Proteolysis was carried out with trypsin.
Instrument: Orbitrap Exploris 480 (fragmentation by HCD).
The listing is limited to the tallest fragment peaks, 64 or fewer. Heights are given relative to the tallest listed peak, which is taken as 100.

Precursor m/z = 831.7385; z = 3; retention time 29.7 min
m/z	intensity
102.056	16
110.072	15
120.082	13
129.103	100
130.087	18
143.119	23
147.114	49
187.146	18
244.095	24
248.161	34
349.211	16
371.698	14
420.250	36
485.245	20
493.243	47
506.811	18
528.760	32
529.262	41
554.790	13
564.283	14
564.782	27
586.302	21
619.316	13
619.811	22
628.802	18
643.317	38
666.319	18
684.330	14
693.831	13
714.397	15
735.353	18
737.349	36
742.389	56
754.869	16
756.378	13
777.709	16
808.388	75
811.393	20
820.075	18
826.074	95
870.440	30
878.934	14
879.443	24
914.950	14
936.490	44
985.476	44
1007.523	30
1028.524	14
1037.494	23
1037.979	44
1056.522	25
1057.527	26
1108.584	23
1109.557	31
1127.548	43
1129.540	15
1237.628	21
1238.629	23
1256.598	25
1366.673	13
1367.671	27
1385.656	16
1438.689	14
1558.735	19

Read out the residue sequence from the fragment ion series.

Precursor m/z 831.7385 at 3+ works out to 2492.194 Da neutral mass.

y series, C-terminal residue first, counted from water plus a proton (19.018):
y1 147.114: +128.096 = K
y2 248.161: +101.047 = T
y3 349.211: +101.050 = T
y4 420.250: +71.039 = A
y6 666.319: +246.069 = tentatively D + M, order unknown
y7 737.349: +71.030 = A
y8 808.388: +71.039 = A
y9 936.490: +128.102 = K
y10 1007.523: +71.033 = A
y11 1108.584: +101.061 = T
y12 1237.628: +129.044 = E
y13 1366.673: +129.045 = E
From the end of the y ladder to the whole peptide (MH+): 1126.53 = a stretch of undetermined residues

The b ions, taken from the N-terminus, build up from a proton (1.007):
b(n) 485.245: +484.238 = a stretch of undetermined residues
b(n) 586.302: +101.057 = T
b(n) 643.317: +57.015 = G
b(n) 742.389: +99.072 = V
b(n) 870.440: +128.051 = Q
b(n) 985.476: +115.036 = D
b(n) 1056.522: +71.046 = A
b(n) 1127.548: +71.026 = A
b(n) 1256.598: +129.050 = E
b(n) 1385.656: +129.058 = E

Result: (484.238 Da)TGVQDAAEETAKAA(246.069 Da)ATTK, incomplete where a mass is shown.

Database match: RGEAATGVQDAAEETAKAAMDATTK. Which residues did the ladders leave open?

RGEAA weighs 484.239, for the gap of 484.238.
MD weighs 246.067, for the gap of 246.069.
Calculated mass 2492.181 Da; observed 2492.194 Da.

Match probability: 99%
Fragment matches: Imm-E = 102.056, y1-H2O = 129.103, y1-NH3 = 130.087, y1 = 147.114, internal-QD = 244.095, y2 = 248.161, y3 = 349.211, b8^2+ = 371.698, y4 = 420.250, b5 = 485.245, b10^2+ = 493.243, b11^2+ = 528.760, b11^2+ iso1 = 529.262, y11^2+ = 554.790, b12^2+ = 564.283, b6 = 586.302, y12^2+ = 619.316, b13^2+ = 628.802, b7 = 643.317, y6 = 666.319, b14-H2O^2+ = 684.330, a8 = 714.397, y7 = 737.349, b8 = 742.389, y15^2+ = 754.869, y8 = 808.388, precursor-NH3^3+ = 826.074, b9 = 870.440, b18^2+ = 878.934, b18^2+ iso1 = 879.443, y9 = 936.490, b10 = 985.476, y10 = 1007.523, a11 = 1028.524, b21^2+ = 1037.494, b11 = 1056.522, b11 iso1 = 1057.527, y11 = 1108.584, b12-H2O = 1109.557, b12 = 1127.548, y12 = 1237.628, y12 iso1 = 1238.629, b13 = 1256.598, y13 = 1366.673, b14 = 1385.656